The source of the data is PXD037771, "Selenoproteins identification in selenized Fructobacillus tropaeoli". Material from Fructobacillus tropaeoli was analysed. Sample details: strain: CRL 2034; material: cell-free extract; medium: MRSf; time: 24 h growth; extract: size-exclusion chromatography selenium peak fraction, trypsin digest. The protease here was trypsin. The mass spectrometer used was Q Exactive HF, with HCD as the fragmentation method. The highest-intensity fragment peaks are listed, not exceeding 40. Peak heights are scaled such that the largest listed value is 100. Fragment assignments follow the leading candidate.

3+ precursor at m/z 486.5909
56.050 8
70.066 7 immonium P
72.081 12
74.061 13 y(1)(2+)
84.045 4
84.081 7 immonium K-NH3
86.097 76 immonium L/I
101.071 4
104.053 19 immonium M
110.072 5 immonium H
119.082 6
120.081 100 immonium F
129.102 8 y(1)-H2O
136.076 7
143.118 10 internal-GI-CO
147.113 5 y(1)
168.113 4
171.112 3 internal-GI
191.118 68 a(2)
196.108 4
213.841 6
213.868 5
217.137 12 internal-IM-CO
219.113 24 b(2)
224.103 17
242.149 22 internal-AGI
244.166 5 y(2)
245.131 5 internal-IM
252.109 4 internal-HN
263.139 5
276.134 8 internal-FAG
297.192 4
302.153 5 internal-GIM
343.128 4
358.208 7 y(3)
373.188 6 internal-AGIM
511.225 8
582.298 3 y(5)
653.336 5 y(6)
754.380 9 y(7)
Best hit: AFAGIMITASHNPK
Match probability: 99%
Other possibilities: none
Chemical formula: C65H104N18O18S; Calculated monoisotopic mass: 1456.7497 Da; Error: +0.8 ppm; Share of listed intensity explained: 82%; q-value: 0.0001; Observed mass: 1456.751 Da; Order taken from the database: A1-F2, A3-I7, S10-H11